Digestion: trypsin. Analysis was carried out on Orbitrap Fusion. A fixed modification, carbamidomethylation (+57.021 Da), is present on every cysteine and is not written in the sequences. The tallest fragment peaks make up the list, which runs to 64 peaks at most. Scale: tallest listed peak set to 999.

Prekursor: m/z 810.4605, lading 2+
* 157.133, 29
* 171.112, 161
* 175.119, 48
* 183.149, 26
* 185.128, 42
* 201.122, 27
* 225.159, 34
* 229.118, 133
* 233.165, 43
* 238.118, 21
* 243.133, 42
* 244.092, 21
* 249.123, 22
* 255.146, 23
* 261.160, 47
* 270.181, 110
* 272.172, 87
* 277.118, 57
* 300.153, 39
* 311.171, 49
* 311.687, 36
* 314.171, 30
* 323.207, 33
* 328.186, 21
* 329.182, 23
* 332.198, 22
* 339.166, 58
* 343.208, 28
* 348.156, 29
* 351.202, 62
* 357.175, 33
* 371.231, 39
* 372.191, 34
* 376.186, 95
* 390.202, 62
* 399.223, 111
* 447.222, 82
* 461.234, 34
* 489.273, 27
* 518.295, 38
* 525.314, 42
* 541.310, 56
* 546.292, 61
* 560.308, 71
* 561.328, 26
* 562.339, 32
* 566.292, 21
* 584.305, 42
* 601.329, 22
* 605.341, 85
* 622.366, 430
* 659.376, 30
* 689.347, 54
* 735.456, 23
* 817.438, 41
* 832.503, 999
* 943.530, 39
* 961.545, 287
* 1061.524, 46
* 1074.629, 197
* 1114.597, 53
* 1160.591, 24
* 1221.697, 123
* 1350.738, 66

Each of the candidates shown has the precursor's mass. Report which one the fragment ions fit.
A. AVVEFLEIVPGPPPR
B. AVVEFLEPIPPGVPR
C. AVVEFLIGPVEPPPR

B, peptide AVVEFLEPIPPGVPR. Matched b and y ions by option: 12 for A, 15 for B and 11 for C.

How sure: 99%
Labelled peaks:
171.11 b2
175.12 y1
201.12 int VE-CO
229.12 int VE
233.17 int FL-CO
243.13 int LE
249.12 int EF-CO
255.15 y2-NH3
261.16 int FL
270.18 b3
272.17 y2
277.12 int EF
328.19 int VVE
351.20 int PPGV
371.23 a4
372.19 int EFL-H2O
376.19 int VEF
390.20 int EFL
399.22 b4
489.27 int VEFL
518.30 a5
525.31 y5
546.29 b5
605.34 y6-NH3
622.37 y6
659.38 b6
735.46 y7
832.50 y8
943.53 y9-H2O
961.55 y9
1074.63 y10
1221.70 y11
1350.74 y12
Probable co-eluting peptide: EGGIQVPSATINGSPTVDELEALK/3 at m/z 809.09, with b3 244.09, b4 357.18, b6 584.31, y10 1114.60